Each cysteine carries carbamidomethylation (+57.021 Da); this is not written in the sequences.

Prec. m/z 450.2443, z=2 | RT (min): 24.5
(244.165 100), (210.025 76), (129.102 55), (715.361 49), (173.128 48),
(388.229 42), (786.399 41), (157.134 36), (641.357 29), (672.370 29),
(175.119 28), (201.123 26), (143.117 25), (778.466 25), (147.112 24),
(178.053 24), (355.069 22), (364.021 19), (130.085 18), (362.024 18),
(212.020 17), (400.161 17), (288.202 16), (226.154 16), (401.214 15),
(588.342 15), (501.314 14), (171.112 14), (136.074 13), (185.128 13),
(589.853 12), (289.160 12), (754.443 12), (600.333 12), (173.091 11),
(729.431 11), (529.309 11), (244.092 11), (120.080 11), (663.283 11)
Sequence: LADQLDPK (confidence 99%)
Modifications: none
Chemical formula: C39H66N10O14
Intensity explained: 36%
Bond coverage: 5 of 7
Fragment matches: 244.17 [y2], 129.10 [y1-H2O], 715.36 [y6], 786.40 [y7], 157.13 [a2], 147.11 [y1], 130.09 [y1-NH3], 226.15 [y2-H2O], 185.13 [b2], 600.33 [y5]

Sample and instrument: Proteins were subjected to digestion with trypsin. Mass spectrometer LTQ Orbitrap Elite, fragmentation HCD.